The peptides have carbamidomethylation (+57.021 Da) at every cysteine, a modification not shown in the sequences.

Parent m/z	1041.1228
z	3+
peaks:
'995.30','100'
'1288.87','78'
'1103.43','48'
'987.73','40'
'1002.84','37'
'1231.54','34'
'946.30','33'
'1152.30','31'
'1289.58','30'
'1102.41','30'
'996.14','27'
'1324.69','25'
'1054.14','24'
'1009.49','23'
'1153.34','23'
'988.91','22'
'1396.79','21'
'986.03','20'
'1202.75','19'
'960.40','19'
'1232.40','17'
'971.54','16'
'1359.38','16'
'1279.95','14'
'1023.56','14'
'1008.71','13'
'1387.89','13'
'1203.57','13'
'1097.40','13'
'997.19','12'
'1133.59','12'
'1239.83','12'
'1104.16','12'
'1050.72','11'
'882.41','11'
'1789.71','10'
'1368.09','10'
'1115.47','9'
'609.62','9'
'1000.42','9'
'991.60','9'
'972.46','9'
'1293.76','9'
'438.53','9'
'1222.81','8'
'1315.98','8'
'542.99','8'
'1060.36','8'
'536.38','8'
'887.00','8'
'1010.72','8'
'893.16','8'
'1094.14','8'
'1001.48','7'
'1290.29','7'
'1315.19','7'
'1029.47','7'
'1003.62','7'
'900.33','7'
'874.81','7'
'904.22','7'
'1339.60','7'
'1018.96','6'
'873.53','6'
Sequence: NGASGSAN[Deamidated]GTVSQPSAQGSFTELPSHN[Deamidated]PS[Phospho]PR - about even, 55%; else NGASGSAN[Deamidated]GTVSQPSAQ[Deamidated]GSFTELPSHNPS[Phospho]PR - less likely, 15%; else NGASGSAN[Deamidated]GTVSQ[Deamidated]PSAQGSFTELPSHNPS[Phospho]PR - less likely, 15%; else NGASGSANGTVSQ[Deamidated]PSAQGSFTELPSHN[Deamidated]PS[Phospho]PR - less likely, 10%
The fragments leave the site open.
Source protein: La-related protein 1C (LARP1C, Q94K80); Position in protein: 208-238; Protein's organism: Arabidopsis thaliana
Identified fragments, assuming the first:
y4: 536.38
y11-H3PO4 2+: 609.62
b11-NH3: 900.33
b20 2+: 904.22
y18 2+: 995.30
precursor-H3PO4 3+: 1008.71
b22 2+: 1018.96
y20-H3PO4 2+: 1054.14
y20-H2O 2+: 1094.14
y20 2+ or y21-H3PO4 2+: 1103.43
b13-NH3 or b24-H2O 2+: 1115.47
y21 2+: 1152.30
y23 2+: 1231.54
y24 2+: 1288.87
b27 2+: 1293.76
y25 2+: 1324.69
y26 2+: 1368.09
y27 2+: 1396.79

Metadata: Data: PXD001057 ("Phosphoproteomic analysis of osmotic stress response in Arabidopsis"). Species: Arabidopsis thaliana. Sample details: strain: Columbia-0; genotype: wild type; time: 10 d growth, 5 min treatment; medium: modified Murashige and Skoog liquid medium with 1% sucrose; extract: soluble fraction, phosphopeptides enriched by TiO2; fraction: SCX fraction 6. Acquisition instrument: LTQ Orbitrap. The fragment scans are low resolution (about ±0.5 m/z).